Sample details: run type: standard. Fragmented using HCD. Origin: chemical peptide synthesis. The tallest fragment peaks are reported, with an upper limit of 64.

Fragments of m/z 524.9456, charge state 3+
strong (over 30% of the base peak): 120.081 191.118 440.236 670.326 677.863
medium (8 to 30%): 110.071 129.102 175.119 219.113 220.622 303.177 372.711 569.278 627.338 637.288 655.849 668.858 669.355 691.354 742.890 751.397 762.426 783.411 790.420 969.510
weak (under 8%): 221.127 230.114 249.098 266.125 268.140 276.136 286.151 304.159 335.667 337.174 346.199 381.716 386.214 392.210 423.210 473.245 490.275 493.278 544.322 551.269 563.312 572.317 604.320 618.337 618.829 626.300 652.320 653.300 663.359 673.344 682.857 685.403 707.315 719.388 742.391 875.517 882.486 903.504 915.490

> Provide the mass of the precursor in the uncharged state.
By the relation M = (m/z − 1.00728) × 3, M is 1571.815 Da.

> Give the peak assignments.
110.071 is imm. H, 120.081 is imm. F, 175.119 is y1, 191.118 is a2, 219.113 is b2, 220.622 is y3++, 230.114 is TQ internal, 266.125 is HQ internal, 276.136 is y4-H2O++, 286.151 is y2-NH3, 303.177 is y2, 335.667 is y5++, 337.174 is b6-H2O++, 386.214 is TQR internal, 392.210 is y6++, 423.210 is y3-NH3, 440.236 is y3, 473.245 is TQRS internal, 551.269 is y4-H2O, 563.312 is y9++, 569.278 is y4, 604.320 is b5, 618.337 is y10-H2O++, 618.829 is y10-NH3++, 627.338 is y10++, 652.320 is y5-H2O, 653.300 is y5-NH3, 663.359 is a6, 668.858 is y11-H2O++, 669.355 is y11-NH3++, 670.326 is y5, 673.344 is b6-H2O, 677.863 is y11++, 691.354 is b6, 742.391 is y12-H2O++, 742.890 is y12-NH3++, 751.397 is y12++, 762.426 is a7, 783.411 is y6, 790.420 is b7, 882.486 is y7, 903.504 is b8, 969.510 is y8

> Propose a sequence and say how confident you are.
AFTQRSVLTEHQR (confidence 99%)